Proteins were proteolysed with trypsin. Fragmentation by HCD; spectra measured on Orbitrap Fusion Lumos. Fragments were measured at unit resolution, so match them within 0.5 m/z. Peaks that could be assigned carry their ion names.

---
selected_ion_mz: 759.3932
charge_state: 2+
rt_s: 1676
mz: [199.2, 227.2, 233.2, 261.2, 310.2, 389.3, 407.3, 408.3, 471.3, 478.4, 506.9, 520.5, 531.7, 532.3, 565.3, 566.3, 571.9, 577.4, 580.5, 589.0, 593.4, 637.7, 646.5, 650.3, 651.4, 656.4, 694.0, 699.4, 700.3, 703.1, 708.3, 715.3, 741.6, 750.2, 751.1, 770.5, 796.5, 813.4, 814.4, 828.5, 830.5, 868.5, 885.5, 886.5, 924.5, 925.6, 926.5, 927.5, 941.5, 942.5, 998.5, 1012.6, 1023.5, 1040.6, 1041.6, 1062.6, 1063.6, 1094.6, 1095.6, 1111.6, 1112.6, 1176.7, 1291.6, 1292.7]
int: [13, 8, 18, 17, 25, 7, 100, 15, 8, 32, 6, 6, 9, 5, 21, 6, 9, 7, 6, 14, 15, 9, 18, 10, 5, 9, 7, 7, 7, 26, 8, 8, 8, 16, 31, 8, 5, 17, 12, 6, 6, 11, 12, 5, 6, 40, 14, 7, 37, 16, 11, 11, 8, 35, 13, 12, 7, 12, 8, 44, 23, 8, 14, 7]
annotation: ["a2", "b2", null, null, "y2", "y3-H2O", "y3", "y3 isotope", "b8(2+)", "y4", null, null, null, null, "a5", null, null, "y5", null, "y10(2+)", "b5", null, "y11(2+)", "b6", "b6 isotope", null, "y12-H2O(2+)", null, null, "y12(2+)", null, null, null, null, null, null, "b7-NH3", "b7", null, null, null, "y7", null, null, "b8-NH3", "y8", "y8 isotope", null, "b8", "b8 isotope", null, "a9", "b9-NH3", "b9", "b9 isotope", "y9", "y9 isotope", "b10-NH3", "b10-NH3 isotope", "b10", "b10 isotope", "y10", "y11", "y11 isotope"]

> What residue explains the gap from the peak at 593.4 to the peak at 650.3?
The spacing of 56.9 matches glycine (G), whose residue mass is 57.0.

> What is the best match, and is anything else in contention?
ILDNHGYQVAPYK
Confidence: almost certain, 99%